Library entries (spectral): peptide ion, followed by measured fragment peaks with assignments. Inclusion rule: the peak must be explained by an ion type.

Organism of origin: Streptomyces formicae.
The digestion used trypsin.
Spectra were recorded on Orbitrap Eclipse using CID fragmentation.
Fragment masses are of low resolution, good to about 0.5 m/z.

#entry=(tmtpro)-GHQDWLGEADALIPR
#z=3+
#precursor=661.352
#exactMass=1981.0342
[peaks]
    272.2: 16 [y2]
    371.6: 29 [b4++]
    385.2: 12 [y3]
    464.7: 48 [b5++]
    499.3: 13 [b2]
    521.2: 45 [b6++]
    549.8: 14 [b7++]
    569.4: 12 [y5]
    614.3: 20 [b8++]
    649.8: 100 [b9++]
    684.4: 15 [y6]
    707.8: 12 [b10++]
    743.3: 20 [b11++]
    755.4: 17 [y7]
    756.3: 11 [y7 isotope]
    799.4: 14 [b12++]
    856.4: 30 [b13++]
    884.5: 11 [y8]
    941.5: 61 [y9]
    1054.5: 12 [y10]
Conf.: confident, 99%